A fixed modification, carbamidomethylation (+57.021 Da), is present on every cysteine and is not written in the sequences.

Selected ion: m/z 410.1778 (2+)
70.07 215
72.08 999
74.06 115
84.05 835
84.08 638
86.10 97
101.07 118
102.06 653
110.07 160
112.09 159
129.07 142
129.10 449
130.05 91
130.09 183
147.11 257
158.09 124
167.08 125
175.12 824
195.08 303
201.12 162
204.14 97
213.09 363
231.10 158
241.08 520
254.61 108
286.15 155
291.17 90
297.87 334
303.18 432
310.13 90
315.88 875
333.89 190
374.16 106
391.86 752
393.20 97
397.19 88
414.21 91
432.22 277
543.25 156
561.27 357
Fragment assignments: [(175.12, "y1"), (303.18, "y3"), (432.22, "y4"), (561.27, "y5"), (158.09, "y1-NH3"), (286.15, "y3-NH3"), (414.21, "y4-H2O"), (543.25, "y5-H2O"), (241.08, "b2-H2O"), (102.06, "a1"), (231.10, "a2"), (84.05, "imm. E-H2O"), (112.09, "imm. R-NH3")]
Putative peptide: EEEEGAR (prob. 99%)
Calculated mass: 818.3406 Da; From protein: Voltage-dependent L-type calcium channel subunit alpha-1F (CACNA1F, O60840); Position in protein: 796-802; Protein's organism: Homo sapiens; Precursor neutral mass: 818.341 Da

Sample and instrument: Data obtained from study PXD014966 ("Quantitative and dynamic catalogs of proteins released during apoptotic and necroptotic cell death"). Species of origin: Homo sapiens. Sample details: time: 7 h; method: label-free. Digest: trypsin. The method of fragmentation was HCD.